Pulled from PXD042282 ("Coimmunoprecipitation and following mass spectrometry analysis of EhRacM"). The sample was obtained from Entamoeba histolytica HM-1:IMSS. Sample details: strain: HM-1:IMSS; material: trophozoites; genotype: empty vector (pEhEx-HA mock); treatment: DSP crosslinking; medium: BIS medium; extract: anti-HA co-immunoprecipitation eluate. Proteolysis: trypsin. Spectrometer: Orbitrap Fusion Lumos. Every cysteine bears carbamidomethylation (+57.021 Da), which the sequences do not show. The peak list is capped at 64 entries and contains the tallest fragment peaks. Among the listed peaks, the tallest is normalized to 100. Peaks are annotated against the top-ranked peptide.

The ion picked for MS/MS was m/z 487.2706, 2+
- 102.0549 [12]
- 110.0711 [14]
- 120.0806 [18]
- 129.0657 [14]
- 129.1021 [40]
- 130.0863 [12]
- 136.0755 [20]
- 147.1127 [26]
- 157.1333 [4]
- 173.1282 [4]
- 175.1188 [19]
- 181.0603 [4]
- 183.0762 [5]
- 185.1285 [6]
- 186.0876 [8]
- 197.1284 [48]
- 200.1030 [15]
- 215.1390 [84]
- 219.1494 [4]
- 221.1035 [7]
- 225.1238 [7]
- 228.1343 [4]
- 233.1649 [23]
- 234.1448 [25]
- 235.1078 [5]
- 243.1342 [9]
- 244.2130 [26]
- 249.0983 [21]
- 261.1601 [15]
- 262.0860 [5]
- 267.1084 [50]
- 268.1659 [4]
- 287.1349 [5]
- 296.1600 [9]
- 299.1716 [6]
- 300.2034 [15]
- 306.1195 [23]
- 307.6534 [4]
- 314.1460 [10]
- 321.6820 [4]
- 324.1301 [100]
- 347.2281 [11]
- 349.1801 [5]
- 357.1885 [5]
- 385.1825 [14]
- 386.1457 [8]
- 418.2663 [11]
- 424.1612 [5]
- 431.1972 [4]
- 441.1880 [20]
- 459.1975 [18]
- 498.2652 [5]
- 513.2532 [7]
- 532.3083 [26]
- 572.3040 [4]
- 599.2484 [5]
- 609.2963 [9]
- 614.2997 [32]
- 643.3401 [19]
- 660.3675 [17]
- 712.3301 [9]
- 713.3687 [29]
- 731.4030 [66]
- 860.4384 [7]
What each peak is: 147.1127 [y1 +K] | 234.1448 [y2 +S] | 347.2281 [y3 +I] | 418.2663 [y4 +A] | 532.3083 [y5 +N] | 660.3675 [y6 +Q] | 731.4030 [y7 +A] | 243.1342 [b2 +EI] | 129.1021 [y1-18] | 130.0863 [y1-17] | 643.3401 [y6-17] | 321.6820 [y6-18(2+)] | 225.1238 [b2-18] | 296.1600 [b3-18] | 609.2963 [b6-18] | 102.0549 [a1] | 215.1390 [a2] | 299.1716 [int NAI] | 314.1460 [int AQN] | 385.1825 [int AQNA]
Likeliest peptide: EIAQNAISK
Estimated probability: 99%
Modified residues: none
Elemental formula: C41H72N12O15
Precursor mass error: +2.7 ppm
Explained intensity: 39%
From protein: RNA recognition motif domain containing protein (EHI_017030, C4MAK5)
Residues: 203-211
Stretches of unproven order: E1-I2